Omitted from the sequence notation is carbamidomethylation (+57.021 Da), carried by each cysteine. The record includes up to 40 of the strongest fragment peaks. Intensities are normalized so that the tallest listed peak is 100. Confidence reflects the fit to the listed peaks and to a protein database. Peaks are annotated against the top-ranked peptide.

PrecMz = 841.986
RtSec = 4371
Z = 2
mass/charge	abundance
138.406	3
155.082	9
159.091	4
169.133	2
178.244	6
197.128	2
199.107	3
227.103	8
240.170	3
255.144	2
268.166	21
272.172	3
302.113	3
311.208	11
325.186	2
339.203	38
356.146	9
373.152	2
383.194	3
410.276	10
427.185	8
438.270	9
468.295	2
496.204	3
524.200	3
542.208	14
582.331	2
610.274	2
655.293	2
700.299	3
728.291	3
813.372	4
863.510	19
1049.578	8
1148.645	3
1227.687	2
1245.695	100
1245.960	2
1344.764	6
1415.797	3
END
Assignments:
m/z 155.082: b2
m/z 169.133: int(VP-CO)
m/z 197.128: int(VP)
m/z 199.107: int(EP-CO)
m/z 227.103: int(EP)
m/z 240.170: a3
m/z 255.144: y2-NH3
m/z 268.166: b3
m/z 272.172: y2
m/z 311.208: a4
m/z 325.186: int(INP)
m/z 339.203: b4
m/z 383.194: int(PVGE)
m/z 410.276: a5
m/z 438.270: b5
m/z 468.295: y4
m/z 582.331: y5
m/z 863.510: y8
m/z 1049.578: y10
m/z 1148.645: y11
m/z 1227.687: y12-H2O
m/z 1245.695: y12
m/z 1344.764: y13
m/z 1415.797: y14
Top candidate: PGLAVPVGEPAINPVPR
ID confidence: firm, 99%
Elemental formula: C77H127N21O21; Bond coverage: 10 of 16; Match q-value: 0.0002; Measured neutral mass: 1681.957 Da; Residues the ladder does not order: P1-G2, G8-E9, P10-I12, P14-V15, P16-R17

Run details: The sample was sourced from Moorella thermoacetica ATCC 39073. The protease here was trypsin. Instrument: Orbitrap Fusion Lumos (fragmentation by HCD).